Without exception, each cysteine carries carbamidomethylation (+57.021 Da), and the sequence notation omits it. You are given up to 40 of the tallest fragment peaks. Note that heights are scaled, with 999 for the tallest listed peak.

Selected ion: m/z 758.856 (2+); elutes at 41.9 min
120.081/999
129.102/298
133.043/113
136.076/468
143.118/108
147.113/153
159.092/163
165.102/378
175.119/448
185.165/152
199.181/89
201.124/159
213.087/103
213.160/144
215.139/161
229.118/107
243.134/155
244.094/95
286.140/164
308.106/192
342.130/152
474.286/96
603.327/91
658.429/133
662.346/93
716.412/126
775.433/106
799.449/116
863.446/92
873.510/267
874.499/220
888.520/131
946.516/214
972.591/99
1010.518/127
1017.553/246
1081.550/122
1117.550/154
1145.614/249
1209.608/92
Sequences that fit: {"FCQAFM(+15.99)LELWR": "near certain"}
Mods: oxidation on M6
Molecular formula: C70H101N17O17S2
Intensity explained: 46%
Backbone bonds with an ion: 8 of 10
Ions assigned: imm. F 120.081 | y1 175.119 | y9-CH4SO 1145.614 | y8-CH4SO 1017.553 | y7-CH4SO 946.516 | b2 308.106 | imm. W 159.092 | y7 1010.518 | y5 716.412 | y8 1081.550 | y6-CH4SO 799.449 | imm. C(cam) 133.043 | y3 474.286 | y9 1209.608 | y6 863.446 | y4 603.327

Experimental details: Proteins were subjected to digestion with trypsin. For these measurements the instrument was Q Exactive HF and fragmentation was done by HCD.